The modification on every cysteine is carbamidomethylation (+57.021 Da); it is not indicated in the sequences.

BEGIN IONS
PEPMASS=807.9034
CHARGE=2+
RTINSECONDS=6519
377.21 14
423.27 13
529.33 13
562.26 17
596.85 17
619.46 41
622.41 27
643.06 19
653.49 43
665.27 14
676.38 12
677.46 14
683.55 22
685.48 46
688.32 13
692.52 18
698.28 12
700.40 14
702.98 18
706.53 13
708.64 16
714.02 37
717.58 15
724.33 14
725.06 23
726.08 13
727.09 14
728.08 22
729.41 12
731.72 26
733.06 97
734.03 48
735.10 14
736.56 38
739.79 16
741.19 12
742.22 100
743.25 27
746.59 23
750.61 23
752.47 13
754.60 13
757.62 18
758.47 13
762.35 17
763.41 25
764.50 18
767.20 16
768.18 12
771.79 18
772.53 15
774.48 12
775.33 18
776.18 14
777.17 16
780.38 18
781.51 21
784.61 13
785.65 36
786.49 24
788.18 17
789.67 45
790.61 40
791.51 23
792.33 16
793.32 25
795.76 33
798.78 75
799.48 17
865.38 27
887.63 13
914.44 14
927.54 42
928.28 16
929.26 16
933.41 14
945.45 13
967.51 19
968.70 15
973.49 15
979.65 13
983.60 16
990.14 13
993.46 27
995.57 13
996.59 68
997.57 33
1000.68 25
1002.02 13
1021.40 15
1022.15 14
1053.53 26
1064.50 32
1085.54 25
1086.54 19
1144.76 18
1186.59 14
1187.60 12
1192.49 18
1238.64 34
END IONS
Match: [Gln->pyro-Glu]-QVVIQAKDMGGQMGGL
Posterior probability: 99%
Close rivals: none in contention
Modifications: cyclisation to pyroglutamate on the N-terminus | Molecular formula: C68H115N19O22S2 | Calculated mass: 1613.7905 Da | Precursor error: +1.1 ppm | Bonds covered: 11 of 15 | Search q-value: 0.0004
Peak annotations: 377.21 y4 | 423.27 b4 | 562.26 y6 | 619.46 y7 | 622.41 b6 | 653.49 y13 2+ | 685.48 b13 2+ | 702.98 y14 2+ | 714.02 b14 2+ | 750.61 b7 | 798.78 parent-H2O 2+ | 865.38 y9 | 993.46 y10 | 996.59 b9 | 997.57 b9 iso1 | 1053.53 b10 | 1064.50 y11 | 1192.49 y12 | 1238.64 b12

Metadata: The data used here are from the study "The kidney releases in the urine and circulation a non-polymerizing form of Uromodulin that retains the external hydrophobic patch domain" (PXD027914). Sample organism: Homo sapiens. Conditions of this sample: method: Orbitrap Fusion Lumos, chymotrypsin digest, CID. Proteins were subjected to digestion with chymotrypsin. The fragments were produced by CID. Fragment m/z values are accurate only to about 0.5.